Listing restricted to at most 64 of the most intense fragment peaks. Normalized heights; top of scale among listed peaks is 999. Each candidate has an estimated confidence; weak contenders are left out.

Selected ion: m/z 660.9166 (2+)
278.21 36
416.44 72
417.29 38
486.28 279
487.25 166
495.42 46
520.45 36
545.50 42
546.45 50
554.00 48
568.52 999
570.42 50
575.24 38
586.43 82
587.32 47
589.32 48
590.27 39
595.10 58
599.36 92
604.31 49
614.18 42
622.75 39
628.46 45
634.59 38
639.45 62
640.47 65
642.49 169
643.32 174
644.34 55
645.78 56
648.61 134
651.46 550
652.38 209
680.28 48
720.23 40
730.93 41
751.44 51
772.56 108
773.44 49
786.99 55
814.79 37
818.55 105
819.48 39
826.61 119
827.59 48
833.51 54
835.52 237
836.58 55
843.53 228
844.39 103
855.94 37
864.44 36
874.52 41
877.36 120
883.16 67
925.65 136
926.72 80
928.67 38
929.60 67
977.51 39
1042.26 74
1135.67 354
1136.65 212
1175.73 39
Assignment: GKPIVNLLPLEK (prob. 0.90)
Modified residues: none
Chemical formula: C62H109N15O16
Error: +0.7 ppm
Share of listed intensity explained: 50%
Bond coverage: 5 of 11
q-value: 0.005
Observed mass: 1319.819 Da
Ions assigned: 486.28 [y(4)]; 599.36 [y(5) +L]; 826.61 [y(7) +NL]; 925.65 [y(8) +V]; 1135.67 [y(10) +PI]; 568.52 [y(10)^2]; 495.42 [b(5)]; 835.52 [b(8) +NLL]; 818.55 [b(8)-17]; 651.46 [prec-18^2]; 819.48 [b(8)-17+i]; 827.59 [y(7)+i]; 836.58 [b(8)+i]; 926.72 [y(8)+i]; 1136.65 [y(10)+i]

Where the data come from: Species in the dataset: Bathymodiolus thermophilus and Bathymodiolus azoricus. Experimental condition: material: gill tissue. Protease for the digest: trypsin. Fragments were measured at unit resolution, so match them within 0.5 m/z.